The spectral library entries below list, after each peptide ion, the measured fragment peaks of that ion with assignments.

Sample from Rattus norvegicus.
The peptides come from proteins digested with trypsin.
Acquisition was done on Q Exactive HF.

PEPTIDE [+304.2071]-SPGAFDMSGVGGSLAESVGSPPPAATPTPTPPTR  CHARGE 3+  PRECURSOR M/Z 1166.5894
195.113 2 internal PP
240.134 2 internal PAA
263.103 1 internal FD
270.108 1
337.187 1 internal PPAA
341.182 2 internal VGSP
363.203 2 internal PPPA
392.246 17 b1+
434.239 2 internal PPPAA
438.235 2 internal PPAAT
453.245 2 y4-NH3+
470.272 6 y4+
488.213 2 internal PGAFD
517.277 1
535.288 2 internal PPPAAT
546.321 2 b3+
617.358 8 b4+
668.373 4 y6+
764.426 10 b5+
862.376 2
866.473 17 y8+
879.453 22 b6+
967.521 9 y9+
1010.493 20 b7+
1038.558 4 y10+
1079.513 6 b8-H2O+
1097.526 14 b8+
1109.595 2 y11+
1136.536 17 b9-H2O+
1154.547 18 b9+
1206.648 18 y12+
1225.622 5 a10+
1235.605 2 b10-H2O+
1253.616 31 b10+
1259.674 2
1285.691 3 y13-H2O+
1292.626 1 b11-H2O+
1303.701 45 y13+
1310.637 10 b11+
1349.646 2 b12-H2O+
1356.728 6
1367.658 6 b12+
1382.742 2 y14-H2O+
1383.730 3 y14-NH3+
1400.753 100 y14+
1418.668 3
1426.696 1 a13+
1436.679 7 b13-H2O+
1454.691 7 b13+
1487.785 9 y15+
1500.781 2
1521.768 2
1526.797 3 y16-H2O+
1531.753 2
1544.808 29 y16+
1549.764 5 b14-H2O+
1567.774 4 b14+
1620.801 2 b15-H2O+
1638.812 4 b15+
1643.876 3 y17+
1730.907 4 y18+
1767.855 2 b16+
1859.951 2 y19+
2331.232 2
Est. probability: 0.99